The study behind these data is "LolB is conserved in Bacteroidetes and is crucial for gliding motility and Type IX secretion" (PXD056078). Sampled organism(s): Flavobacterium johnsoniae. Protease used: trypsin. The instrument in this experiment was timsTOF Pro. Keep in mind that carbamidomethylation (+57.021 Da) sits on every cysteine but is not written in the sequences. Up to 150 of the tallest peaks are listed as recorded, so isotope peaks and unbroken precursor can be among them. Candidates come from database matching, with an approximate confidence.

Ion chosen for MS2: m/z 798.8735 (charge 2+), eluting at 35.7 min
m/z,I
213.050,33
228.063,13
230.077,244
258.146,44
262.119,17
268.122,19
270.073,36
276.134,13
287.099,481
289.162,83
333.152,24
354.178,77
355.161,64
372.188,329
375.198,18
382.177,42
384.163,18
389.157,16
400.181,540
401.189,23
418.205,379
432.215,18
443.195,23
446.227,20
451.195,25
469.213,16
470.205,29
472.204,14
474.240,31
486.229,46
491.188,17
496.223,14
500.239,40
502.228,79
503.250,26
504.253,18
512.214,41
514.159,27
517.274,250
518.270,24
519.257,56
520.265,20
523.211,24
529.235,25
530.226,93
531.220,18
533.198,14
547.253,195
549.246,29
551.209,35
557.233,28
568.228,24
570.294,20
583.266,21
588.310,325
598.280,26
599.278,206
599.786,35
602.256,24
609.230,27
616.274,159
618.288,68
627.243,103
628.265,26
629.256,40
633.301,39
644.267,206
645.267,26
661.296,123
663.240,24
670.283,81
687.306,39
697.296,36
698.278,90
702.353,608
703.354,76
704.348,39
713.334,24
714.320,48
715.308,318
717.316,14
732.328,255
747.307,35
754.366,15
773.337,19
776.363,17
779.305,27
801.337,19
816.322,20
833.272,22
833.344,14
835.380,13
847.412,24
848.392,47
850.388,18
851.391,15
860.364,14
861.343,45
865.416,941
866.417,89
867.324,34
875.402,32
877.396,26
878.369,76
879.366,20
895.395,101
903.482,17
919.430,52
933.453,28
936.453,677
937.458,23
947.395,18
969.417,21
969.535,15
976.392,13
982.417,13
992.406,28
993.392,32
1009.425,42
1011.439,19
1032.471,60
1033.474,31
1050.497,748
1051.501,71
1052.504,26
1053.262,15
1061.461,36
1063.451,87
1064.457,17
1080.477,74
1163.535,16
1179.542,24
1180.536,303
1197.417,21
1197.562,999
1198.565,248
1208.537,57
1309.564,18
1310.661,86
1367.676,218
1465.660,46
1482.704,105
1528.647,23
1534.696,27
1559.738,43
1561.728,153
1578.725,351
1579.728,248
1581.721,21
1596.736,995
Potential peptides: {"NN[Deamidated]GIFNAYNAVENR": "90%", "N[Deamidated]NGIFNAYNAVENR": "10%"}
Localization is not certain.
Elemental formula: C68H101N21O24; Monoisotopic mass: 1595.7328 Da; Precursor error: -0.2 ppm; Share of listed intensity explained: 74%; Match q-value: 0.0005
Peak annotations, taking the likeliest candidate: 213.050 = b(2)-NH3, 230.077 = b(2), 262.119 = internal-FN, 270.073 = b(3)-NH3, 287.099 = b(3), 289.162 = y(2), 372.188 = a(4), 382.177 = b(4)-H2O, 400.181 = b(4), 418.205 = y(3), 496.223 = internal-FNAY, 517.274 = y(4), 519.257 = a(5), 520.265 = a(5) isotope, 529.235 = b(5)-H2O, 530.226 = b(5)-NH3, 547.253 = b(5), 570.294 = y(5)-H2O, 588.310 = y(5), 633.301 = a(6), 644.267 = b(6)-NH3, 645.267 = b(6)-NH3 isotope, 661.296 = b(6), 702.353 = y(6), 703.354 = y(6) isotope, 714.320 = b(7)-H2O, 715.308 = b(7)-NH3, 732.328 = b(7), 847.412 = y(7)-H2O, 848.392 = y(7)-NH3, 865.416 = y(7), 866.417 = y(7) isotope, 878.369 = b(8)-NH3, 879.366 = b(8)-NH3 isotope, 895.395 = b(8), 919.430 = y(8)-NH3, 936.453 = y(8), 937.458 = y(8) isotope, 992.406 = b(9)-NH3, 1050.497 = y(9), 1051.501 = y(9) isotope, 1052.504 = y(9) 2nd isotope, 1063.451 = b(10)-NH3, 1064.457 = b(10)-NH3 isotope, 1080.477 = b(10), 1179.542 = b(11), 1180.536 = y(10)-NH3, 1197.562 = y(10), 1198.565 = y(10) isotope, 1310.661 = y(11), 1367.676 = y(12), 1465.660 = y(13)-NH3, 1482.704 = y(13), 1596.736 = parent